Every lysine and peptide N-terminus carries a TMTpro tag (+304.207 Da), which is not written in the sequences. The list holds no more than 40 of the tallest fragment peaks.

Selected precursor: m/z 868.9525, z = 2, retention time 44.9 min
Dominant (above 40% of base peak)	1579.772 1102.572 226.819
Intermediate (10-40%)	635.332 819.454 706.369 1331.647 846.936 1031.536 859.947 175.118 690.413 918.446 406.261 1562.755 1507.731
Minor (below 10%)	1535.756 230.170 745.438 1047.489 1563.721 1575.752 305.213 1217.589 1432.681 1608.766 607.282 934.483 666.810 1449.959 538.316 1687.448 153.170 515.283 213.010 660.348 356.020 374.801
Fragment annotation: y1 at 175.118, whole tag at 305.213, b1 at 406.261, b4 at 635.332, y6 at 690.413, b5 at 706.369, y7 at 819.454, precursor-H2O^2 at 859.947, b7 at 918.446, y8 at 934.483, y9 at 1031.536, b8 at 1047.489, y10 at 1102.572, y11 at 1217.589, y13 at 1331.647
Best hit: TGGDAPDQ[+0.9840]TTTIVR (0.99)
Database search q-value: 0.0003; Measured neutral mass: 1735.890 Da; Order not shown by the fragments: T9-V13

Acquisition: The digest was prepared with trypsin. Measured on Orbitrap Fusion Lumos.